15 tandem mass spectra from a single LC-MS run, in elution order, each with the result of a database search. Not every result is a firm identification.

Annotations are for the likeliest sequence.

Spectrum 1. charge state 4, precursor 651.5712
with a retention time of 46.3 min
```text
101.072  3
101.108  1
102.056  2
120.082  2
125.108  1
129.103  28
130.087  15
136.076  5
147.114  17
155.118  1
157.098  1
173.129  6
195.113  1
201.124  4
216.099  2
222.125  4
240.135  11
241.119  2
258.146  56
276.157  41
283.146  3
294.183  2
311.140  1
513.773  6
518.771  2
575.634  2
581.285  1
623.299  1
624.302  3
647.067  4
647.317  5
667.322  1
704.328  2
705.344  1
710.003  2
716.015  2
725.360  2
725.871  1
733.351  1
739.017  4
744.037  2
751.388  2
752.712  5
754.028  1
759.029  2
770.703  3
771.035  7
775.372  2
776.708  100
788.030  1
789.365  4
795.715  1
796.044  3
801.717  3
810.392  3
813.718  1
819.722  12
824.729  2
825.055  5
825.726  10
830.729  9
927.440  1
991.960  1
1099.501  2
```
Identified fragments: 147.114: y1, 276.157: y2, 513.773: y9²⁺, 575.634: y14³⁺, 716.015: y17³⁺, 759.029: y18³⁺, 801.717: y19³⁺, 830.729: y20³⁺, 623.299: y20⁴⁺, 201.124: b2, 789.365: b12²⁺, 624.302: b14³⁺, 776.708: b19³⁺, 819.722: b20³⁺, 129.103: y1-H2O, 130.087: y1-NH3, 258.146: y2-H2O, 927.440: b14-NH3²⁺, 173.129: a2, 647.067: p-H2O⁴⁺, 647.317: p-NH3⁴⁺, 216.099: internal SQ, 101.072: Q immonium, 101.108: K immonium, 102.056: E immonium, 136.076: Y immonium
Sequences that fit:
- LSQEEYERQEREHRLSAADEK (prob. 90%)
Molecular formula: C107H171N35O41
Share of listed intensity explained: 77%
Protein: Transport and Golgi organization protein 1 homolog (MIA3, Q5JRA6)
Residues: 1538-1558
Protein's organism: Homo sapiens
Residues the ladder does not order: E5-E7, R8-E12, H13-R14, L15-D19

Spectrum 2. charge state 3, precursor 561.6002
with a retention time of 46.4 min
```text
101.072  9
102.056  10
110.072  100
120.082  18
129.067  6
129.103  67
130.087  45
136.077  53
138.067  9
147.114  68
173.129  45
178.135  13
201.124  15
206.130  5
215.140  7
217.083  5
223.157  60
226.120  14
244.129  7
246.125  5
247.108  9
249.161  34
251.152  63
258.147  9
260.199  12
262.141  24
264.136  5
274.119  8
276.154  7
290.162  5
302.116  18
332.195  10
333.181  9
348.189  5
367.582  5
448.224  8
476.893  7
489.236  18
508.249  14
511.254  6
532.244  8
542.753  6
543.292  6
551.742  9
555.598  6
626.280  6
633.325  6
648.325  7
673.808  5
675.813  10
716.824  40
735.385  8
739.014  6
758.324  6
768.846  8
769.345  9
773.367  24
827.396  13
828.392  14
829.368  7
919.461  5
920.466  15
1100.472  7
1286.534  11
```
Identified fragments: 147.114: y1, 262.141: y2, 333.181: y3, 508.249: y8²⁺, 716.824: y12²⁺, 773.367: y13²⁺, 251.152: b2, 675.813: b11²⁺, 768.846: b13²⁺, 129.103: y1-H2O, 130.087: y1-NH3, 244.129: y2-H2O, 223.157: a2, 555.598: p-H2O³⁺, 173.129: internal LS-CO, 201.124: internal LS, 217.083: internal SE, 101.072: Q immonium, 102.056: E immonium, 110.072: H immonium, 120.082: F immonium, 136.077: Y immonium, 769.345: b13²⁺ M+1
Sequences that fit:
- HLSSQN(deam)RYFSEADK (prob. 75%)
- HLSSQ(deam)NRYFSEADK (prob. 15%)
Protein: Inosine-5'-monophosphate dehydrogenase 2 (IMPDH2, P12268)
Residues: 423-436
Protein's organism: Homo sapiens

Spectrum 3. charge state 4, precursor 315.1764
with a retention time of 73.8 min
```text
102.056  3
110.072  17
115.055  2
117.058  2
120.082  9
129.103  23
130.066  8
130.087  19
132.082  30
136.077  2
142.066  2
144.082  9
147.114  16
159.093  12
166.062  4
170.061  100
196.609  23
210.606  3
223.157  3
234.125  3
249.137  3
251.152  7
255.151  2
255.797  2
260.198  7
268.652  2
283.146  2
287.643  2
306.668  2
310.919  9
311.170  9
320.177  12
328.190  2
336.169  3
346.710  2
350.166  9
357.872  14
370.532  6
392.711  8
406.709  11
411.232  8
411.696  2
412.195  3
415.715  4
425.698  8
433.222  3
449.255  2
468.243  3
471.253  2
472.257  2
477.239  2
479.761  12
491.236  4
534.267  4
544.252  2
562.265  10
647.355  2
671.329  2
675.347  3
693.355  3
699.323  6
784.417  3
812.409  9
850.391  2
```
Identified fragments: 147.114: y1, 260.198: y2, 346.710: y5²⁺, 411.232: y6²⁺, 479.761: y7²⁺, 320.177: y7³⁺, 357.872: y8³⁺, 129.103: y1-H2O, 130.087: y1-NH3, 471.253: y7-NH3²⁺, 491.236: b7-NH3²⁺, 310.919: p-NH3⁴⁺, 433.222: internal ERF, 562.265: internal ERFE, 102.056: E immonium, 110.072: H immonium, 120.082: F immonium, 159.093: W immonium, 311.170: p-NH3⁴⁺ M+1
Sequences that fit:
- WLHERFEIK (prob. 99%)
Molecular formula: C60H88N16O14
Share of listed intensity explained: 38%
Protein: 1-acyl-sn-glycerol-3-phosphate acyltransferase epsilon (AGPAT5, Q9NUQ2)
Residues: 280-288
Protein's organism: Homo sapiens
Residues the ladder does not order: R5-E7

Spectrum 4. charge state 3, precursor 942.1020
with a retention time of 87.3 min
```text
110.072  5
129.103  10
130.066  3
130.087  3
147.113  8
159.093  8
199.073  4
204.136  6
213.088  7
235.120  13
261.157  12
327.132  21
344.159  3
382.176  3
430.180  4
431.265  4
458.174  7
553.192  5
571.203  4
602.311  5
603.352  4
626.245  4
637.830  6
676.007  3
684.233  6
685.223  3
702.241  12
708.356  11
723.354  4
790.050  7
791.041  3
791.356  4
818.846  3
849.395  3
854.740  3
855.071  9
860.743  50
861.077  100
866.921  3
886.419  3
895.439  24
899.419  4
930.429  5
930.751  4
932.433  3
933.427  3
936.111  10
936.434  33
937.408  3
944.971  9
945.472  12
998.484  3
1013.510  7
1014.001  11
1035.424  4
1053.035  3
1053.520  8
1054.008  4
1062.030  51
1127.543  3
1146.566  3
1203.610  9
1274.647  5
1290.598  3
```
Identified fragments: 147.113: y1, 204.136: y2, 261.157: y3, 431.265: y5, 603.352: y7, 1203.610: y14, 602.311: y14²⁺, 1274.647: y15, 637.830: y15²⁺, 866.921: y19²⁺, 895.439: y20²⁺, 944.971: y21²⁺, 1013.510: y22²⁺, 1062.030: y23²⁺, 1127.543: y24²⁺, 1290.598: y27²⁺, 860.743: y27³⁺, 571.203: b5, 702.241: b6, 1035.424: b9, 129.103: y1-H2O, 130.087: y1-NH3, 886.419: y20-H2O²⁺, 1053.035: y23-H2O²⁺, 1053.520: y23-NH3²⁺, 553.192: b5-H2O, 684.233: b6-H2O, 685.223: b6-NH3, 936.434: p-NH3³⁺, 213.088: internal DP, 235.120: internal PH, 327.132: internal PDN, 458.174: internal PDNM, 110.072: H immonium, 159.093: W immonium, 861.077: y27³⁺ M+1, 945.472: y21²⁺ M+1
Sequences that fit:
- EDPDNMPHVGGNTWAGGTGGRDTAGLGGK (prob. 99%)
Molecular formula: C116H178N38O43S
Share of listed intensity explained: 79%
Protein: von Willebrand factor A domain-containing protein 8 (VWA8, A3KMH1)
Residues: 1556-1584
Protein's organism: Homo sapiens
Residues the ladder does not order: E1-D2, P3-N5, G11-W14, G16-D22, T23-A24, G25-L26

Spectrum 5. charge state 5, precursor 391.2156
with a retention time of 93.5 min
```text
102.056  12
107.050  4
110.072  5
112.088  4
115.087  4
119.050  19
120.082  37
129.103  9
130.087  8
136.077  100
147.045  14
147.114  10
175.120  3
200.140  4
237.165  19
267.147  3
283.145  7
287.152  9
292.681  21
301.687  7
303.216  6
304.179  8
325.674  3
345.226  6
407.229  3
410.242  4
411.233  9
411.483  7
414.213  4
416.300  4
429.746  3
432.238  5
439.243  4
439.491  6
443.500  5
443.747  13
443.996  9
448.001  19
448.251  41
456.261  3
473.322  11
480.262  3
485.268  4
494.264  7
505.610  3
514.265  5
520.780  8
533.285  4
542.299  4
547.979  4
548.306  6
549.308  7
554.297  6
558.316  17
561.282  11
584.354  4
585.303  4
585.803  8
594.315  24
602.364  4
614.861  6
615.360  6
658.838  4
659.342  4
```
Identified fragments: 147.114: y1, 303.216: y2, 416.300: y3, 473.322: y4, 237.165: y4²⁺, 602.364: y5, 301.687: y5²⁺, 558.316: y9²⁺, 614.861: y10²⁺, 410.242: y10³⁺, 547.979: y13³⁺, 129.103: y1-H2O, 130.087: y1-NH3, 200.140: y3-NH3²⁺, 584.354: y5-H2O, 292.681: y5-H2O²⁺, 407.229: y7-NH3²⁺, 549.308: y9-H2O²⁺, 283.145: a2, 439.243: a3, 304.179: internal FR, 414.213: internal RQE, 432.238: internal FRQ, 456.261: internal EGLR, 514.265: internal ERLD, 561.282: internal FRQE, 102.056: E immonium, 112.088: R-NH3 immonium, 120.082: F immonium, 136.077: Y immonium, 615.360: y10²⁺ M+1
Sequences that fit:
- YFRQELERLDEGLRK (prob. 99%)
Molecular formula: C86H138N26O26
Share of listed intensity explained: 57%
Protein: E3 ubiquitin-protein ligase HUWE1 (HUWE1, Q7Z6Z7)
Residues: 4000-4014
Protein's organism: Homo sapiens
Residues the ladder does not order: Y1-F2, R3-E5, E7-D10

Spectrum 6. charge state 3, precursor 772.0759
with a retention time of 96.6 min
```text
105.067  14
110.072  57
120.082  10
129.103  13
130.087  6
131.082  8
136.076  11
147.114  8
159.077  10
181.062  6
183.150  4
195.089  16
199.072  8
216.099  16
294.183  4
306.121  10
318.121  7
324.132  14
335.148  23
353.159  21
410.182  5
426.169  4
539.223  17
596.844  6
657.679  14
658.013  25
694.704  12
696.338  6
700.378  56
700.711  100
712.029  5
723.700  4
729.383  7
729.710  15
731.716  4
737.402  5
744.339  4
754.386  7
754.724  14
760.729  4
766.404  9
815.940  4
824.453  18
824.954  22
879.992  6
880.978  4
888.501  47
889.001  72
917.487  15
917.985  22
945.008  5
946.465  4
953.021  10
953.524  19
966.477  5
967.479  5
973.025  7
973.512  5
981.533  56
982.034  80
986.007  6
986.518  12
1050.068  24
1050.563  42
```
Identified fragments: 147.114: y1, 596.844: y9²⁺, 888.501: y14²⁺, 953.021: y15²⁺, 981.533: y16²⁺, 1050.068: y17²⁺, 700.378: y17³⁺, 216.099: b2, 353.159: b3, 410.182: b4, 539.223: b5, 129.103: y1-H2O, 130.087: y1-NH3, 879.992: y14-NH3²⁺, 973.025: y16-NH3²⁺, 199.072: b2-NH3, 335.148: b3-H2O, 766.404: p-NH3³⁺, 306.121: internal HGE-H2O, 324.132: internal HGE, 110.072: H immonium, 136.076: Y immonium, 700.711: y17³⁺ M+1, 889.001: y14²⁺ M+1, 953.524: y15²⁺ M+1, 982.034: y16²⁺ M+1, 1050.563: y17²⁺ M+1
Sequences that fit:
- SQHGEPLLMEYSRQELLRK (prob. 90%)
Molecular formula: C100H164N30O31S
Share of listed intensity explained: 69%
Protein: Galactose-1-phosphate uridylyltransferase (GALT, P07902)
Residues: 211-229
Protein's organism: Homo sapiens
Residues the ladder does not order: S1-Q2, P6-E10, Y11-R18

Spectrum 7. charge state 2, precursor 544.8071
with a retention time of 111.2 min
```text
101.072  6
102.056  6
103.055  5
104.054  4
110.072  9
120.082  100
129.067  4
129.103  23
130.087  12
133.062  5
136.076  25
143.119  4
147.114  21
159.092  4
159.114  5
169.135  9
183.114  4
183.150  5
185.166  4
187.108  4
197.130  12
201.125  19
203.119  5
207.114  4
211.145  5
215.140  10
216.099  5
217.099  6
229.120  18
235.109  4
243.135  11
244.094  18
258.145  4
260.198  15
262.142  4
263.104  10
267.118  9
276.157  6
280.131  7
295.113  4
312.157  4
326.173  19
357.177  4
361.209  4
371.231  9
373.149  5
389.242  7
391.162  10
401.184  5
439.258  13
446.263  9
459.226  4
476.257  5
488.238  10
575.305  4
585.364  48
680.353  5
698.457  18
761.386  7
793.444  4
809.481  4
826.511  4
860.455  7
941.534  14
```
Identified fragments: 147.114: y1, 260.198: y2, 389.242: y3, 585.364: y5, 826.511: y7, 941.534: y8, 263.104: b2, 391.162: b3, 129.103: y1-H2O, 130.087: y1-NH3, 371.231: y3-H2O, 809.481: y7-NH3, 373.149: b3-H2O, 235.109: a2, 169.135: internal PV-CO, 183.150: internal LP-CO, 197.130: internal PV, 201.125: internal VE-CO, 211.145: internal LP, 215.140: internal EL-CO, 216.099: internal N(deam)Q-CO, 229.120: internal VE, 243.135: internal EL, 244.094: internal N(deam)Q, 326.173: internal PVE, 357.177: internal N(deam)QL, 439.258: internal LPVE, 101.072: Q immonium, 102.056: E immonium, 120.082: F immonium
Sequences that fit:
- FN(deam)QLPVELK (prob. 99%)
Molecular formula: C51H81N11O15
Share of listed intensity explained: 68%
Protein: Palmitoyl-protein thioesterase ABHD10, mitochondrial (ABHD10, Q9NUJ1)
Residues: 186-194
Protein's organism: Homo sapiens
Residues the ladder does not order: P5-V6

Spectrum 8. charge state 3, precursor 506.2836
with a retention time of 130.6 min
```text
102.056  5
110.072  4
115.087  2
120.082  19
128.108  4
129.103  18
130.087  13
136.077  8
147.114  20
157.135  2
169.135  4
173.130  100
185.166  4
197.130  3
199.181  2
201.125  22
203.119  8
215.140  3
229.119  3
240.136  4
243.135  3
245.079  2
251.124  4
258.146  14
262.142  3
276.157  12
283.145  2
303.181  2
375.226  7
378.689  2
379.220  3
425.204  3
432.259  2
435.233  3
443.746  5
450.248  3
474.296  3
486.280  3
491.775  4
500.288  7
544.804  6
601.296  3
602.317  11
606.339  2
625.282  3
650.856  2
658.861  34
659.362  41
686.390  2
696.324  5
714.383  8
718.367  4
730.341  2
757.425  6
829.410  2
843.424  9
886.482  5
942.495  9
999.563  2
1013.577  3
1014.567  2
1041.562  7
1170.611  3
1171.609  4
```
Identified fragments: 147.114: y1, 276.157: y2, 375.226: y3, 474.296: y4, 718.367: y6, 544.804: y9²⁺, 602.317: y10²⁺, 658.861: y11²⁺, 201.125: b2, 686.390: b6, 129.103: y1-H2O, 130.087: y1-NH3, 258.146: y2-H2O, 173.130: a2, 197.130: internal TI-H2O, 215.140: internal TI, 229.119: internal ID, 245.079: internal DE, 102.056: E immonium, 659.362: y11²⁺ M+1
Sequences that fit:
- SLIDRTIDEVVEK (prob. 99%)
Molecular formula: C65H113N17O24
Share of listed intensity explained: 64%
Protein: Presequence protease, mitochondrial (PITRM1, Q5JRX3)
Residues: 406-418
Protein's organism: Homo sapiens
Residues the ladder does not order: S1-L2, R5-T6, D8-E9

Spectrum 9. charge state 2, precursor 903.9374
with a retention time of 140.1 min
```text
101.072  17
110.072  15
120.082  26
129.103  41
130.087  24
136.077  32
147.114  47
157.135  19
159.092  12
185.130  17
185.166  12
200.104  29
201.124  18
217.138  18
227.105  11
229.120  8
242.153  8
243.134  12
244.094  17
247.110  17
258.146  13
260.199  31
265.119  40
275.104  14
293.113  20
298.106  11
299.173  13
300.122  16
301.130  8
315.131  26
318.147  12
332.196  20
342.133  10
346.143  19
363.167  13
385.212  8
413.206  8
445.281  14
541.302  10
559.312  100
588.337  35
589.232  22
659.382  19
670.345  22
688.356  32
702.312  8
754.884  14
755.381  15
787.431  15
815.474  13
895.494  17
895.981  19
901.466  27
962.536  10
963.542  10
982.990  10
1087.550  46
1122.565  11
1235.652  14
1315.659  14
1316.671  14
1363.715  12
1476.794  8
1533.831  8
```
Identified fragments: 147.114: y1, 260.199: y2, 559.312: y5, 688.356: y6, 787.431: y7, 901.466: y8, 1087.550: y9, 1315.659: y11, 293.113: b2, 129.103: y1-H2O, 130.087: y1-NH3, 541.302: y5-H2O, 670.345: y6-H2O, 385.212: y7-H2O²⁺, 275.104: b2-H2O, 346.143: b3-H2O, 589.232: b5-H2O, 702.312: b6-H2O, 265.119: a2, 200.104: internal AQ, 201.124: internal N(deam)I-CO, 227.105: internal EP, 229.120: internal N(deam)I, 244.094: internal QN(deam), 300.122: internal PSD, 301.130: internal WN, 315.131: internal AQN(deam), 363.167: internal YAQ, 413.206: internal VEPS, 101.072: Q immonium, 136.077: Y immonium, 159.092: W immonium, 1316.671: y11 M+1
Sequences that fit:
- EYAQN(deam)IWNVEPSDLK (prob. 98%)
Molecular formula: C81H119N19O28
Share of listed intensity explained: 63%
Protein: Glycogen phosphorylase, liver form (PYGL, P06737)
Residues: 820-834
Protein's organism: Homo sapiens
Residues the ladder does not order: E1-Y2, A3-Q4, N5-I6, P11-D13

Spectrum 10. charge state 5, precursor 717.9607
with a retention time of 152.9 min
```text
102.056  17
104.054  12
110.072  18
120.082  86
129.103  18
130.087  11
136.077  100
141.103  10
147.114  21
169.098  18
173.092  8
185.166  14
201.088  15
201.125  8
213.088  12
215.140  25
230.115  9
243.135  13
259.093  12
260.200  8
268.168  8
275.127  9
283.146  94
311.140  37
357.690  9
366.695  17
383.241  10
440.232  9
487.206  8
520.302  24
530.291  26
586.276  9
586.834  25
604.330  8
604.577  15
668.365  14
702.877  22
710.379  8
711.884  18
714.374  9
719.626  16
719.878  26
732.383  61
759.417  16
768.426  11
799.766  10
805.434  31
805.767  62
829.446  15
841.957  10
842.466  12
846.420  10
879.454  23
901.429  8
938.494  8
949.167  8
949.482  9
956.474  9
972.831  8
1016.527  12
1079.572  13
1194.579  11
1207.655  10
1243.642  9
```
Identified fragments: 147.114: y1, 383.241: y3, 520.302: y4, 732.383: y6, 366.695: y6²⁺, 879.454: y7, 440.232: y7²⁺, 1079.572: y9, 1207.655: y21²⁺, 805.434: y21³⁺, 311.140: b2, 129.103: y1-H2O, 130.087: y1-NH3, 714.374: y6-H2O, 357.690: y6-H2O²⁺, 283.146: a2, 141.103: internal AP-CO, 169.098: internal AP, 173.092: internal TA, 201.088: internal AE, 201.125: internal SL, 213.088: internal PD, 215.140: internal LE-CO, 230.115: internal AGT, 243.135: internal LE, 259.093: internal EE, 268.168: internal PAV, 275.127: internal HH, 487.206: internal PDHH, 586.276: internal PDHHV, 102.056: E immonium, 104.054: M immonium, 110.072: H immonium, 120.082: F immonium, 136.077: Y immonium, 805.767: y21³⁺ M+1
Sequences that fit:
- YFAGTMAEETAPAVLERHQGALYSLFPDHHVK (prob. 90%)
Molecular formula: C163H241N43O47S
Share of listed intensity explained: 70%
Protein: Regucalcin (RGN, Q15493)
Residues: 113-144
Protein's organism: Homo sapiens
Residues the ladder does not order: Y1-F2, A3-A11, P12-Y23, S24-L25, P27-D28, H30-V31

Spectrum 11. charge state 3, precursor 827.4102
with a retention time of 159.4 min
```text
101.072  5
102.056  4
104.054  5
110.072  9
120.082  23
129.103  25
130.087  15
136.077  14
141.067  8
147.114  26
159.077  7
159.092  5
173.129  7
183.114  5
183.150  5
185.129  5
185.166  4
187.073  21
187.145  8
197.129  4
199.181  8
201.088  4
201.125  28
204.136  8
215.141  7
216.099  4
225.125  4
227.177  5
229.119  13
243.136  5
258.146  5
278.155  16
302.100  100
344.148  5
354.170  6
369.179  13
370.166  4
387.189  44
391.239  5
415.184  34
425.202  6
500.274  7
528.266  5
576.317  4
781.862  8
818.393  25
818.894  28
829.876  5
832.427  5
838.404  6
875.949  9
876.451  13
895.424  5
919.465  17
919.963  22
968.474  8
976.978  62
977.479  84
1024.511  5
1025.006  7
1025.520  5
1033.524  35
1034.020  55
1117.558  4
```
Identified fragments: 147.114: y1, 278.155: y2, 391.239: y3, 576.317: y5, 1117.558: y10, 832.427: y15²⁺, 875.949: y16²⁺, 919.465: y17²⁺, 976.978: y18²⁺, 1033.524: y19²⁺, 187.073: b2, 302.100: b3, 415.184: b4, 528.266: b5, 129.103: y1-H2O, 130.087: y1-NH3, 968.474: y18-NH3²⁺, 1024.511: y19-H2O²⁺, 1025.006: y19-NH3²⁺, 159.077: a2, 387.189: a4, 500.274: a5, 185.129: internal AL, 199.181: internal II-CO, 201.125: internal DI-CO, 227.177: internal II, 229.119: internal DI, 344.148: internal DDI, 102.056: E immonium, 104.054: M immonium, 136.077: Y immonium, 876.451: y16²⁺ M+1, 919.963: y17²⁺ M+1, 977.479: y18²⁺ M+1, 1034.020: y19²⁺ M+1
Sequences that fit:
- ADDIIN(deam)SSGYRIGPSEVENALMK (prob. 99%)
Molecular formula: C105H170N28O39S
Share of listed intensity explained: 76%
Protein: Acyl-coenzyme A synthetase ACSM2B, mitochondrial (ACSM2B, Q68CK6)
Residues: 462-484
Protein's organism: Homo sapiens
Residues the ladder does not order: A1-D2, G9-G13, P14-E18, N19-A20

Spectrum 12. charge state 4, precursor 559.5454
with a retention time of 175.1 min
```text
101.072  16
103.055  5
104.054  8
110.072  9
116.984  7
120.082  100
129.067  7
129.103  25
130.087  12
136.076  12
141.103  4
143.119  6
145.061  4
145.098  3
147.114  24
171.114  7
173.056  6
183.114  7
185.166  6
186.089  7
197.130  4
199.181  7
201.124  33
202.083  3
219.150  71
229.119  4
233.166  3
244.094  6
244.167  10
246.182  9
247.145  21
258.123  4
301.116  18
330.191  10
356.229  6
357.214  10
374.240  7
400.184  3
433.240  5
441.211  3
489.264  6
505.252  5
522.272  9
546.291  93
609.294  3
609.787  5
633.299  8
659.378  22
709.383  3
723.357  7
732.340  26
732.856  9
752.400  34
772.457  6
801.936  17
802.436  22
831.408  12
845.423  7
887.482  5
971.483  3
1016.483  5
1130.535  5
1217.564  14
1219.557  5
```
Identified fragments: 147.114: y1, 246.182: y2, 374.240: y3, 489.264: y4, 546.291: y5, 659.378: y6, 330.191: y6²⁺, 772.457: y7, 887.482: y8, 752.400: y13²⁺, 801.936: y14²⁺, 247.145: b2, 633.299: b7, 732.340: b14²⁺, 845.423: b16²⁺, 129.103: y1-H2O, 130.087: y1-NH3, 356.229: y3-H2O, 357.214: y3-NH3, 723.357: b14-H2O²⁺, 219.150: a2, 143.119: internal LG-CO, 145.061: internal GS, 171.114: internal LG, 173.056: internal GD, 186.089: internal GQ, 201.124: internal DL-CO, 202.083: internal GGS, 229.119: internal DL, 244.094: internal DQ, 301.116: internal GDQ, 400.184: internal GDQV, 101.072: Q immonium, 104.054: M immonium, 120.082: F immonium, 802.436: y14²⁺ M+1
Sequences that fit:
- FVGGSGQVSERIMDLLGDQVK (prob. 99%)
Molecular formula: C96H159N27O32S
Share of listed intensity explained: 79%
Protein: Amine oxidase [flavin-containing] A (MAOA, P21397)
Residues: 219-239
Protein's organism: Homo sapiens
Residues the ladder does not order: F1-V2, G3-Q7, S9-M13

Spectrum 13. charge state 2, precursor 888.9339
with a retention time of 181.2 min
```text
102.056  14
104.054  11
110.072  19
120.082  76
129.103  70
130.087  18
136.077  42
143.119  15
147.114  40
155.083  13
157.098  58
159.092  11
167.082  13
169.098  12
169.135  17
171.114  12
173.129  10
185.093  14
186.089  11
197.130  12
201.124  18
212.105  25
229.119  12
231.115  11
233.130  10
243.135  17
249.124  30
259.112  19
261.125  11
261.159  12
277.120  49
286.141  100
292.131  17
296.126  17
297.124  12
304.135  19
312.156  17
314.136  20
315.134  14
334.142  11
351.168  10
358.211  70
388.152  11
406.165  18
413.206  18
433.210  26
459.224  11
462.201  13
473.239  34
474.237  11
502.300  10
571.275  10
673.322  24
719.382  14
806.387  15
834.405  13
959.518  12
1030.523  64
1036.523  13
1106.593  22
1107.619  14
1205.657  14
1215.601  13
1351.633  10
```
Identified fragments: 147.114: y1, 261.159: y2, 358.211: y3, 473.239: y4, 719.382: y6, 834.405: y7, 1030.523: y9, 1215.601: y11, 157.098: b1, 286.141: b2, 433.210: b3, 130.087: y1-NH3, 129.103: a1, 169.135: internal PV-CO, 186.089: internal GQ, 197.130: internal PV, 212.105: internal PN, 249.124: internal EF-CO, 259.112: internal EF-H2O, 277.120: internal EF, 312.156: internal PVD, 315.134: internal EGQ, 334.142: internal FEG, 388.152: internal EFE-H2O, 406.165: internal EFE, 459.224: internal PVDF, 462.201: internal FEGQ, 673.322: internal PVDFVD, 102.056: E immonium, 120.082: F immonium
Sequences that fit:
- (carb)-IEFEGQPVDFVDPNK (prob. 99%)
Molecular formula: C80H117N19O27
Share of listed intensity explained: 65%
Protein: Carbamoyl-phosphate synthase [ammonia], mitochondrial (CPS1, P31327)
Residues: 183-197
Protein's organism: Homo sapiens
Residues the ladder does not order: G5-Q6, P7-V8, F10-V11

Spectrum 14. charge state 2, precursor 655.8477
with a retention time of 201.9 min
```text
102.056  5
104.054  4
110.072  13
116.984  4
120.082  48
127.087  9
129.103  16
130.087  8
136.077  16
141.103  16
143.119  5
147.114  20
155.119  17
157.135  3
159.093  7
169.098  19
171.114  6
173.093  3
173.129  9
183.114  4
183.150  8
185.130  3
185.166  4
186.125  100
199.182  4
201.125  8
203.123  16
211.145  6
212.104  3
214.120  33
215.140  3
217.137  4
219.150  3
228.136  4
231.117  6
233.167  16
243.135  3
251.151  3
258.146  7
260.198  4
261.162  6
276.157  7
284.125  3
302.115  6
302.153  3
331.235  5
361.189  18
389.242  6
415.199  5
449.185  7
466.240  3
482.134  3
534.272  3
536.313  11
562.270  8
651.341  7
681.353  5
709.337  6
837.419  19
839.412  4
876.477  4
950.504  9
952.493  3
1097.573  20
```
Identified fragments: 147.114: y1, 276.157: y2, 389.242: y3, 536.313: y4, 651.341: y5, 837.419: y6, 950.504: y7, 1097.573: y8, 214.120: b2, 361.189: b3, 129.103: y1-H2O, 130.087: y1-NH3, 258.146: y2-H2O, 186.125: a2, 215.140: internal IE-CO, 233.167: internal FI-CO, 243.135: internal IE, 261.162: internal FI, 302.115: internal WD, 415.199: internal IWD, 449.185: internal WDF, 562.270: internal FIWD, 102.056: E immonium, 120.082: F immonium, 159.093: W immonium
Sequences that fit:
- NVFIWDFIEK (prob. 50%)
- NVFIWDFLEK (prob. 50%)

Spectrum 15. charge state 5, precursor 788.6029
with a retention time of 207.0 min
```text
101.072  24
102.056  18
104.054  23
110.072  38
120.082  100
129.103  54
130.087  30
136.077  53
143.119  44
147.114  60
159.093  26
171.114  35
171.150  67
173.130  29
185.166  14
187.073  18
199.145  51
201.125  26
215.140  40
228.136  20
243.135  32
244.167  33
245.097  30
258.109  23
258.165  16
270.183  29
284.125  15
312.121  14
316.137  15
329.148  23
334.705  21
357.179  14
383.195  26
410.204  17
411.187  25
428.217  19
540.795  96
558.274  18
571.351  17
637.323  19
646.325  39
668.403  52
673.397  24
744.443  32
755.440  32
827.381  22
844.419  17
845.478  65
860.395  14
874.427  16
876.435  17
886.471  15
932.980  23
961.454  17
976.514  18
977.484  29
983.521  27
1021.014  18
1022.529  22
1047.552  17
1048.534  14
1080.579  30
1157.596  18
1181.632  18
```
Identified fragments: 147.114: y1, 571.351: y5, 668.403: y6, 334.705: y6²⁺, 755.440: y7, 886.471: y8, 983.521: y9, 1080.579: y10, 540.795: y10²⁺, 1181.632: y11, 1021.014: y18²⁺, 258.109: b2, 329.148: b3, 428.217: b4, 129.103: y1-H2O, 130.087: y1-NH3, 312.121: b3-NH3, 410.204: b4-H2O, 411.187: b4-NH3, 101.072: a1, 143.119: internal AV-CO, 171.114: internal AV, 173.130: internal IS-CO, 187.073: internal GE, 201.125: internal IS, 228.136: internal NL, 284.125: internal PGE, 316.137: internal PMS, 357.179: internal ENL, 102.056: E immonium, 104.054: M immonium, 110.072: H immonium, 120.082: F immonium, 136.077: Y immonium
Sequences that fit:
- QEAVFENLDKPGETQVISYEMLHVTPPMSPPDVLK (prob. 90%)
Molecular formula: C176H276N42O56S2
Share of listed intensity explained: 57%
Protein: Sulfide:quinone oxidoreductase, mitochondrial (SQOR, Q9Y6N5)
Residues: 271-305
Protein's organism: Homo sapiens
Residues the ladder does not order: Q1-E2, F5-I17, S18-V24, P31-L34

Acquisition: The sample originates from Homo sapiens. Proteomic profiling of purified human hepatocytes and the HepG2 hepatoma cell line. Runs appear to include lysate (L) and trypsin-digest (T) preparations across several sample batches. Recorded for this sample: method: Q Exactive, LC-MS/MS. Protease: trypsin. Fragmentation type: HCD.